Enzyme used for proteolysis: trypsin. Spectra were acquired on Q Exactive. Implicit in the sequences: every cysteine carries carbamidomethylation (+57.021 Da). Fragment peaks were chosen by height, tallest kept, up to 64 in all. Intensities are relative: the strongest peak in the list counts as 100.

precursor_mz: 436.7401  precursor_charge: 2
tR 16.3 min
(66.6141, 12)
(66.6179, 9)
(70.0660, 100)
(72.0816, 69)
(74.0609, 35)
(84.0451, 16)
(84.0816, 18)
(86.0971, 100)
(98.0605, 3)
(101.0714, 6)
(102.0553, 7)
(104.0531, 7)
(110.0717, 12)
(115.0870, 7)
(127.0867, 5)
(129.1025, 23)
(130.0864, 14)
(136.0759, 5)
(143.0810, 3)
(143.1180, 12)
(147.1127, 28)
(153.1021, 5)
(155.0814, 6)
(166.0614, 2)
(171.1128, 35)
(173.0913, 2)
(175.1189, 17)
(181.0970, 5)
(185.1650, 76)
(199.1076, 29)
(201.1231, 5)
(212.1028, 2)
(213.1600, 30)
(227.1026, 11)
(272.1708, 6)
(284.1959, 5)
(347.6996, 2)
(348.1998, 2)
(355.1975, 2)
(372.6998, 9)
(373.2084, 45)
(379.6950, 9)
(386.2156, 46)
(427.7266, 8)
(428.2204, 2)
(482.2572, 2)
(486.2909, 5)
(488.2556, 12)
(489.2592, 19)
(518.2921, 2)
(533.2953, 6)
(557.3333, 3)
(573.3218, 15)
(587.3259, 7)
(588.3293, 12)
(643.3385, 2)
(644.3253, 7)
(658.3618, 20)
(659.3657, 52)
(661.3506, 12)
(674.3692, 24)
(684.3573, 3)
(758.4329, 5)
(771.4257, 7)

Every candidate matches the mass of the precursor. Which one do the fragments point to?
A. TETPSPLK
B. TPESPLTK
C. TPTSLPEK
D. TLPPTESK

Final answer: C, TPTSLPEK.

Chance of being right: 0.99
Matched peaks: y1 147.1127 | y3 373.2084 | y4 486.2909 | y5 573.3218 | y6 674.3692 | y7 771.4257 | y7 2+ 386.2156 | b2 199.1076 | y1-H2O 129.1025 | y1-NH3 130.0864 | y3-H2O 355.1975 | b2-H2O 181.0970 | b5-H2O 482.2572 | a1 74.0609 | a2 171.1128 | precursor-NH3 2+ 428.2204 | int. SL 201.1231 | int. PE 227.1026 | imm. P 70.0660 | imm. E-H2O 84.0451 | imm. K-NH3 84.0816 | imm. L/I 86.0971 | imm. E 102.0553
Further peaks fit a co-eluting peptide: LVAVGQQR, charge 2, m/z 435.76; its peaks: y1 175.1189 | b2 213.1600 | b3 284.1959 | y4 488.2556 | y5 587.3259 | y6 658.3618